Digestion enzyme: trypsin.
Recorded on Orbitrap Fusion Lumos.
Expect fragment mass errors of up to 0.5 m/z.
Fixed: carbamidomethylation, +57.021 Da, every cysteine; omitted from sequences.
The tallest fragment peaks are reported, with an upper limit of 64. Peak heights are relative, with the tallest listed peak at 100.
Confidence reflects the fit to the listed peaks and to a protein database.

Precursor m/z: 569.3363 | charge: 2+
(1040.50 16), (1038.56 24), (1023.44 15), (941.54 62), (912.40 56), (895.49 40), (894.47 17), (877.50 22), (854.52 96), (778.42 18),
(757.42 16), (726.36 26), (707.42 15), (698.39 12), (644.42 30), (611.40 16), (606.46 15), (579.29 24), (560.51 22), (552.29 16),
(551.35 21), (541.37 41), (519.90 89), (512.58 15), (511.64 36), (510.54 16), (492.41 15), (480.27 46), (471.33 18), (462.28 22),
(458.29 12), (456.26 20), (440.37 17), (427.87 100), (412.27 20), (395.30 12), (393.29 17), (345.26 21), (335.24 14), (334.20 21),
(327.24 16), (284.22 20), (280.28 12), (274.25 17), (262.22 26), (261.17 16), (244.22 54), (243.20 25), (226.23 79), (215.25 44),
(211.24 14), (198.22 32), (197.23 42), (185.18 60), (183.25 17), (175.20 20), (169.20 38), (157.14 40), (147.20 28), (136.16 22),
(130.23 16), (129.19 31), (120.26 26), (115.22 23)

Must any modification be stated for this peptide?
No, none.

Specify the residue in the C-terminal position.
It is lysine (K).

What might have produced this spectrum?
VPSPLWLTPK
Estimated confidence: firm, 99%

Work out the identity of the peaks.
y1 +K = 147.20, y2 +P = 244.22, y3 +T = 345.26, y4 +L = 458.29, y5 +W = 644.42, y6 +L = 757.42, y7 +P = 854.52, y7^2 = 427.87, y8 +S = 941.54, y8^2 = 471.33, y9 +P = 1038.56, y9^2 = 519.90, b2 +VP = 197.23, b3 +S = 284.22, b8 = 894.47, y1-18 = 129.19, y2-18 = 226.23, y3-18 = 327.24, y4-18 = 440.37, a2 = 169.20, parent-18^2 = 560.51

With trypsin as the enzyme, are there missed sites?
None.

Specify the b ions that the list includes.
b2, b3 and b8.